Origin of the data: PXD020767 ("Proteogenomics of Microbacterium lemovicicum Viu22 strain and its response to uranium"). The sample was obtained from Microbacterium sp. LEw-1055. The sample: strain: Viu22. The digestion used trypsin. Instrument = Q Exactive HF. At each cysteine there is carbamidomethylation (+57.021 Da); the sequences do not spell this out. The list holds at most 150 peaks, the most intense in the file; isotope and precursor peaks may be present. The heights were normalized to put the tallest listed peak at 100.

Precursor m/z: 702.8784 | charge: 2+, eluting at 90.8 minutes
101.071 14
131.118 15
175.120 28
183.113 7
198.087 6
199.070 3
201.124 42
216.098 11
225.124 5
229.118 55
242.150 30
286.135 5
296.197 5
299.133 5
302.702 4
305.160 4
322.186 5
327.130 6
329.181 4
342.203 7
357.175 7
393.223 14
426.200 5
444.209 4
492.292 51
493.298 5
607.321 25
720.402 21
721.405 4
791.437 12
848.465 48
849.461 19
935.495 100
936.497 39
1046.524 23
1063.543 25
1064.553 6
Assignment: LDIQSGAIDVAFR
Reliability: 0.99
PTMs: none
Theoretical neutral mass: 1403.7409 Da
Mass error: +1.0 ppm
Share of listed intensity explained: 91%
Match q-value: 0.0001
Measured neutral mass: 1403.742 Da
Peak identities:
101.071: immonium Q
175.120: y1
198.087: internal-QS-H2O
201.124: a2
216.098: internal-QS
229.118: b2
242.150: internal-IQ
305.160: y2-NH3
322.186: y2
329.181: internal-IQS
342.203: b3
357.175: internal-DIQ
393.223: y3
444.209: internal-DIQS
492.292: y4
493.298: y4 M+1
607.321: y5
720.402: y6
721.405: y6 M+1
791.437: y7
848.465: y8
849.461: y8 M+1
935.495: y9
936.497: y9 M+1
1046.524: y10-NH3
1063.543: y10
1064.553: y10 M+1